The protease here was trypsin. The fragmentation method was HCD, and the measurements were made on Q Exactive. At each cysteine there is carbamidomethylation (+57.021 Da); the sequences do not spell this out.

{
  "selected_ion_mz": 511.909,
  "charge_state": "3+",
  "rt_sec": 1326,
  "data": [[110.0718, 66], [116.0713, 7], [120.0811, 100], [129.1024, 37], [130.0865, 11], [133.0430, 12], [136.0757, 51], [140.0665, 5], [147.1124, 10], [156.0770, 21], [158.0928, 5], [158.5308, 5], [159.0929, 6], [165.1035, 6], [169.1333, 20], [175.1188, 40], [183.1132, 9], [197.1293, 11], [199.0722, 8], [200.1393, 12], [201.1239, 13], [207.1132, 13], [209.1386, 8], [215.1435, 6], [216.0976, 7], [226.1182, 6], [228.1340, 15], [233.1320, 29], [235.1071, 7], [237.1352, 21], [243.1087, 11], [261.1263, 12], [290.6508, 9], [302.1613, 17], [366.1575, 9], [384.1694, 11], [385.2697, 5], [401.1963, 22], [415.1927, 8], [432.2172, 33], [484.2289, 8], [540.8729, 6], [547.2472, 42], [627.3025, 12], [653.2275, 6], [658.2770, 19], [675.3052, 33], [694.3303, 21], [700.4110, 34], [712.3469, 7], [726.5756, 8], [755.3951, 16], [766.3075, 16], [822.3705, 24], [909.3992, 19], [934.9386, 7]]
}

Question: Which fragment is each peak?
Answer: 110.0718 [imm(H)]; 120.0811 [imm(F)]; 158.0928 [y1-NH3+]; 175.1188 [y1+]; 183.1132 [internal-LS-H2O]; 201.1239 [internal-LS]; 207.1132 [internal-SF-CO]; 209.1386 [a2+]; 235.1071 [internal-SF]; 237.1352 [b2+]; 366.1575 [b3-H2O+]; 384.1694 [b3+]; 415.1927 [y3-NH3+]; 432.2172 [y3+]; 547.2472 [y4+]; 658.2770 [y5-NH3+]; 675.3052 [y5+]; 694.3303 [b6-H2O+]; 712.3469 [b6+]; 822.3705 [y6+]; 909.3992 [y7+]

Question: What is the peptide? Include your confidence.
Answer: HVM(ox)QLSFQDQER (confident, 99%)